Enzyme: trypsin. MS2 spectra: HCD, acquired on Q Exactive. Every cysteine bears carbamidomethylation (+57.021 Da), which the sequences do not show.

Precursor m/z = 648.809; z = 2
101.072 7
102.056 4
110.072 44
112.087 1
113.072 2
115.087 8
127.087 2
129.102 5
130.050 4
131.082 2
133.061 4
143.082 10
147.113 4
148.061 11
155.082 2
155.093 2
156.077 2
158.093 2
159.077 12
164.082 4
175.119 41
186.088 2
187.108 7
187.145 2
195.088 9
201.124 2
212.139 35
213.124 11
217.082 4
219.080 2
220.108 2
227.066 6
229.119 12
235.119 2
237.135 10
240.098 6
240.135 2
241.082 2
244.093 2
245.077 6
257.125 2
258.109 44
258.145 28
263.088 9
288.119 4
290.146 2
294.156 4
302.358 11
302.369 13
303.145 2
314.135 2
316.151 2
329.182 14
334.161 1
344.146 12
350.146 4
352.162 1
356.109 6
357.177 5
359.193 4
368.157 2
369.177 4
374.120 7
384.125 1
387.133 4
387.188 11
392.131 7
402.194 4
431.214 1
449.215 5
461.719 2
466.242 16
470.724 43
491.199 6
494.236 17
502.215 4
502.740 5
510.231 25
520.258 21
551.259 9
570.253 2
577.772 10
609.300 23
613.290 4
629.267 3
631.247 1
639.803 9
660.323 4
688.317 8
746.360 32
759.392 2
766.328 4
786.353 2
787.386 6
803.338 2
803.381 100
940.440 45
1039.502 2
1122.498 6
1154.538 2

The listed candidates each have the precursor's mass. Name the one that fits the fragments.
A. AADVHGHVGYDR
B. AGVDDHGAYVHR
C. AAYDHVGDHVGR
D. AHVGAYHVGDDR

It's A: AADVHGHVGYDR. b and y ion matches: 22 for A, 3 for B, 6 for C and 4 for D.

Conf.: confident, 99%
Matched peaks: {"imm H": 110.07, "imm R-NH3": 112.09, "a(2)": 115.09, "b(2)": 143.08, "y(1)-NH3": 158.09, "y(1)": 175.12, "int HG": 195.09, "int VH": 237.14, "b(3)-H2O": 240.10, "b(3)": 258.11, "y(2)": 290.15, "int VHG": 294.16, "a(4)": 329.18, "int DVH": 352.16, "b(4)": 357.18, "y(7)²⁺": 402.19, "int VHGH": 431.21, "y(8)-H2O²⁺": 461.72, "a(5)": 466.24, "y(8)²⁺": 470.72, "b(5)": 494.24, "y(4)": 510.23, "y(9)²⁺": 520.26, "b(6)": 551.26, "y(10)²⁺": 577.77, "y(5)": 609.30, "y(11)²⁺": 613.29, "precursor-H2O²⁺": 639.80, "a(7)": 660.32, "b(7)": 688.32, "y(6)": 746.36, "a(8)": 759.39, "y(7)-NH3": 786.35, "b(8)": 787.39, "y(7)": 803.38, "y(8)": 940.44, "y(9)": 1039.50, "b(11)": 1122.50, "y(10)": 1154.54}